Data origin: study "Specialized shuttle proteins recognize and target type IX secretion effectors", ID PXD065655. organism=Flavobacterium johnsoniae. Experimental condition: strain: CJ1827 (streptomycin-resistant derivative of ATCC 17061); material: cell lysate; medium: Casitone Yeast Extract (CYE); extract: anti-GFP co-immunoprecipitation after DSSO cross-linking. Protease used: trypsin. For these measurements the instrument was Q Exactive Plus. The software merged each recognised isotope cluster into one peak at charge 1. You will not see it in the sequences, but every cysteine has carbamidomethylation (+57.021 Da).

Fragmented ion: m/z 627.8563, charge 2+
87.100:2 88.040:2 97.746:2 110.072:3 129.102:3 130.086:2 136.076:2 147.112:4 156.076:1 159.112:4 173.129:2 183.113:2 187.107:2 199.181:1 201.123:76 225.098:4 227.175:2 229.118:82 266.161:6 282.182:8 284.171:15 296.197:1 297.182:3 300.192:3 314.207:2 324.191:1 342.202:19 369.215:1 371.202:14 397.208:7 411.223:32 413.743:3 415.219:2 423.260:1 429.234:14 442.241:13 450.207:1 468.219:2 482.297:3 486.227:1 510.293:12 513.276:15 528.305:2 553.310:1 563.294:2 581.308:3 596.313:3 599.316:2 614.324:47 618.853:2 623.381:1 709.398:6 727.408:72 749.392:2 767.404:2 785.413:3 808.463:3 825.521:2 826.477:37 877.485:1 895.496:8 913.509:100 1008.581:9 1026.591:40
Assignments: 147.112 is y1 +K; 284.171 is y2 +H; 371.202 is y3 +S; 442.241 is y4 +A; 513.276 is y5 +A; 614.324 is y6 +T; 727.408 is y7 +L; 826.477 is y8 +V; 413.743 is y8^2; 913.509 is y9 +S; 1026.591 is y10 +L; 229.118 is b2 +DL; 342.202 is b3 +L; 429.234 is b4 +S; 528.305 is b5 +V; 129.102 is y1-H2O; 130.086 is y1-NH3; 266.161 is y2-H2O; 596.313 is y6-H2O; 709.398 is y7-H2O; 808.463 is y8-H2O; 895.496 is y9-H2O; 1008.581 is y10-H2O; 324.191 is b3-H2O; 411.223 is b4-H2O; 510.293 is b5-H2O; 623.381 is b6-H2O; 88.040 is a1; 201.123 is a2; 314.207 is a3; 618.853 is p-H2O^2; 159.112 is internal SV-CO; 187.107 is internal SV; 199.181 is internal LL-CO; 225.098 is internal SH; 227.175 is internal LL; 282.182 is internal LSV-H2O; 300.192 is internal LSV; 110.072 is immonium H
Proposed peptide: DLLSVLTAASHK
How sure: almost certain
Mods: none
Precursor error: +0.1 ppm
Bonds covered: 10 of 11
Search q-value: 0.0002
From protein: RagB/SusD domain protein (Fjoh_0404, A5FMX2)
Location: 177-188
Species: Flavobacterium johnsoniae
Neutral mass: 1253.698 Da